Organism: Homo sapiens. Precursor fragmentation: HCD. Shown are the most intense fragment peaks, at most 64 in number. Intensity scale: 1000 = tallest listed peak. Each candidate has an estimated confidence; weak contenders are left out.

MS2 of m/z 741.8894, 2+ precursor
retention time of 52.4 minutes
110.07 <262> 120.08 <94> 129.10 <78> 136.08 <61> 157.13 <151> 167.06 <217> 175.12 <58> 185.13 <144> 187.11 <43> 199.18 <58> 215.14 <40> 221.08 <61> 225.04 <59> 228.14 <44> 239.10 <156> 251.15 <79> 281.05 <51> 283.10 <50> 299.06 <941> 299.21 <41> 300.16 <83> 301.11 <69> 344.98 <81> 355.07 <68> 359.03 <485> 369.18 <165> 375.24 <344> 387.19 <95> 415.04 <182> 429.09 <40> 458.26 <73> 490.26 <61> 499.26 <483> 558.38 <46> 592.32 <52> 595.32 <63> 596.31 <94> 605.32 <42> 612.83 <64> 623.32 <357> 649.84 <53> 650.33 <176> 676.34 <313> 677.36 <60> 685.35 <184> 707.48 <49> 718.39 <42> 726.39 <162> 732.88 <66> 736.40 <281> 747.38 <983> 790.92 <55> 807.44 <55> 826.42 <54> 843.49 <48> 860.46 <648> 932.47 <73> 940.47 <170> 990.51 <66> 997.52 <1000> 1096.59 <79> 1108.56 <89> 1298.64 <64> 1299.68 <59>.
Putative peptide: LADSVHLAWDLSR [near certain]
Precursor mass error: +1.1 ppm
Explained intensity: 60%
Bonds covered: 11 of 12
Species: Homo sapiens
Measured neutral mass: 1481.764 Da
Order not fixed by the main ion series: L11-S12
Interpreted peaks:
110.07 <262>(immonium H) 120.08 <94>(n/a) 129.10 <78>(n/a) 136.08 <61>(n/a) 157.13 <151>(a2) 167.06 <217>(n/a) 175.12 <58>(y1) 185.13 <144>(b2) 187.11 <43>(SV internal) 199.18 <58>(n/a) 215.14 <40>(n/a) 221.08 <61>(n/a) 225.04 <59>(n/a) 228.14 <44>(n/a) 239.10 <156>(n/a) 251.15 <79>(HL internal) 281.05 <51>(n/a) 283.10 <50>(n/a) 299.06 <941>(n/a) 299.21 <41>(n/a) 300.16 <83>(b3) 301.11 <69>(n/a) 344.98 <81>(n/a) 355.07 <68>(n/a) 359.03 <485>(n/a) 369.18 <165>(b4-18) 375.24 <344>(y3) 387.19 <95>(b4) 415.04 <182>(n/a) 429.09 <40>(n/a) 458.26 <73>(n/a) 490.26 <61>(y4) 499.26 <483>(y8^2) 558.38 <46>(n/a) 592.32 <52>(y10^2) 595.32 <63>(a6) 596.31 <94>(n/a) 605.32 <42>(n/a) 612.83 <64>(n/a) 623.32 <357>(b6) 649.84 <53>(y11^2) 650.33 <176>(n/a) 676.34 <313>(y5) 677.36 <60>(n/a) 685.35 <184>(y12^2) 707.48 <49>(n/a) 718.39 <42>(b7-18) 726.39 <162>(n/a) 732.88 <66>(precursor-18^2) 736.40 <281>(b7) 747.38 <983>(y6) 790.92 <55>(n/a) 807.44 <55>(b8) 826.42 <54>(n/a) 843.49 <48>(n/a) 860.46 <648>(y7) 932.47 <73>(n/a) 940.47 <170>(n/a) 990.51 <66>(n/a) 997.52 <1000>(y8) 1096.59 <79>(y9) 1108.56 <89>(b10) 1298.64 <64>(y11) 1299.68 <59>(n/a).